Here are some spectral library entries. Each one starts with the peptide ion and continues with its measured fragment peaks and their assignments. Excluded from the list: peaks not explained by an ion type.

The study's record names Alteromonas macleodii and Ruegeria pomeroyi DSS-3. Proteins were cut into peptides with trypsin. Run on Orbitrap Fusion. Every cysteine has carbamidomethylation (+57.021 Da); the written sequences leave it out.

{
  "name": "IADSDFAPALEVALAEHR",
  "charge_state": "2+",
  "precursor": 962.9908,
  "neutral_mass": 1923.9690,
  "mass_to_charge": [157.133, 169.097, 171.112, 175.119, 185.128, 187.071, 203.066, 219.113, 263.102, 282.180, 300.082, 300.155, 312.178, 318.090, 334.139, 350.133, 389.129, 421.171, 441.223, 484.202, 502.214, 512.257, 581.332, 603.335, 649.286, 696.374, 795.445, 924.482, 1108.619, 1188.636, 1205.662, 1276.699, 1423.755],
  "rel_int": [0.04, 0.04, 0.04, 0.23, 0.11, 0.03, 0.04, 0.03, 0.04, 0.03, 0.04, 0.08, 0.18, 0.03, 0.04, 0.11, 0.04, 0.09, 0.03, 0.03, 0.08, 0.11, 0.03, 0.03, 0.03, 0.09, 0.13, 0.10, 0.06, 0.08, 1.00, 0.23, 0.11],
  "annotation": ["a(2)+", "int AP", "int VA", "y(1)+", "b(2)+", "int AD", "int DS", "int FA", "int DF", "int PAL", "int DSD-H2O", "b(3)+", "y(2)+", "int DSD", "int DFA", "int SDF", "int ADSD", "int SDFA", "y(3)+", "b(5)-H2O+", "b(5)+", "y(4)+", "int PALEVA", "y(11)++", "b(6)+", "y(6)+", "y(7)+", "y(8)+", "y(10)+", "y(11)-NH3+", "y(11)+", "y(12)+", "y(13)+"]
}
Reliability: 99%

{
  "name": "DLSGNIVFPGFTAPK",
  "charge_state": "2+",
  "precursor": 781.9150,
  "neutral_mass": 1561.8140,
  "mass_to_charge": [155.081, 172.071, 201.123, 226.154, 228.134, 229.118, 244.165, 259.104, 285.155, 302.149, 315.202, 316.150, 344.194, 372.188, 403.197, 416.250, 470.188, 474.235, 487.213, 583.272, 600.298, 717.393, 864.461, 963.529, 1076.615],
  "rel_int": [0.11, 0.09, 0.80, 0.09, 0.13, 0.35, 0.37, 0.42, 0.09, 0.15, 0.15, 0.15, 0.15, 0.19, 0.10, 0.16, 0.28, 0.30, 0.22, 0.15, 0.22, 1.00, 0.73, 0.76, 0.19],
  "annotation": ["int PG", "int GN", "a(2)+", "y(2)-H2O+", "int NI", "b(2)+", "y(2)+", "int SGN", "int GNI", "int FPG", "y(3)+", "b(3)+", "int VFP", "int LSGN", "int PGFT", "y(4)+", "b(5)-NH3+", "int PGFTA", "b(5)+", "b(6)-NH3+", "b(6)+", "y(7)+", "y(8)+", "y(9)+", "y(10)+"]
}
Reliability: 99%

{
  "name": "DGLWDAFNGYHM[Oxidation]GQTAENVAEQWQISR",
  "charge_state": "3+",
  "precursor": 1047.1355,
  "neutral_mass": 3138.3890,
  "mass_to_charge": [159.092, 173.092, 175.119, 201.087, 244.093, 258.144, 262.150, 286.139, 375.236, 472.216, 503.295, 658.284, 689.377, 817.443, 929.446, 946.475, 1017.513, 1116.578, 1230.631, 1277.083, 1359.672, 1430.695, 1431.706, 1531.744, 1716.832],
  "rel_int": [1.00, 0.13, 0.47, 0.10, 0.10, 0.17, 0.34, 0.47, 0.20, 0.21, 0.25, 0.15, 0.33, 0.33, 0.20, 0.44, 0.95, 0.19, 0.27, 0.09, 0.25, 0.16, 0.17, 0.17, 0.15],
  "annotation": ["W immonium", "int TA", "y(1)+", "int AE", "int EN", "a(3)+", "y(2)+", "b(3)+", "y(3)+", "b(4)+", "y(4)+", "b(6)+", "y(5)+", "y(6)+", "y(7)-NH3+", "y(7)+", "y(8)+", "y(9)+", "y(10)+", "y(22)++", "y(11)+", "y(12)+", "y(12)+ iso1", "y(13)+", "y(15)+"]
}
Reliability: 99%